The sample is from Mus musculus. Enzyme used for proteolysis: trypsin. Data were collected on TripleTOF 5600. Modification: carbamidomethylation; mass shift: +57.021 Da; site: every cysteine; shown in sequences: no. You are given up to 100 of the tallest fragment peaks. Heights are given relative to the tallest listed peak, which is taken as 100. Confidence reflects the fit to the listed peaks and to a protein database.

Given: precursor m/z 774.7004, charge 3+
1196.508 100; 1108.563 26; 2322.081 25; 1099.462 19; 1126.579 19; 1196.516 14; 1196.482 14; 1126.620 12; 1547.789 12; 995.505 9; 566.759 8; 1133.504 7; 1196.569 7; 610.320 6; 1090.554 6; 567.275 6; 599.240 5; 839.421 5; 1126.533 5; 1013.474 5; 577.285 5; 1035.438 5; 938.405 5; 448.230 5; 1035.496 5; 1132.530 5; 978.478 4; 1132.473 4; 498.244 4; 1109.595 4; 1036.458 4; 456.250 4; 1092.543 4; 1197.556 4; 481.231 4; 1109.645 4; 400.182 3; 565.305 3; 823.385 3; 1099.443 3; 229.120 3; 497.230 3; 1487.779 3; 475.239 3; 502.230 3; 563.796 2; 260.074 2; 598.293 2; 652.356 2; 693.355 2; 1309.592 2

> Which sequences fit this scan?
LDGNPLTQSSLPPDM(ox)YECLR
Certainty: 99%
Could also be: none in contention

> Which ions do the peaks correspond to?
{"448.230": "y(3)", "577.285": "y(4)", "1099.462": "y(8)", "1196.508": "y(9)", "1309.592": "y(10)", "229.120": "b(2)", "400.182": "b(4)", "497.230": "b(5)", "610.320": "b(6)", "839.421": "b(8)", "1013.474": "b(10)", "1126.579": "b(11)", "938.405": "y(7)-CH4SO", "693.355": "b(7)-H2O", "1108.563": "b(11)-H2O", "2322.081": "prec"}

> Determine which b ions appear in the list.
b2, b4, b5, b6, b8, b10 and b11.

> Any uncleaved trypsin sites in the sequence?
No, none.

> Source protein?
Lumican (Lum, P51885), residues 311 to 330.

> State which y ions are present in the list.
y3, y4, y8, y9 and y10.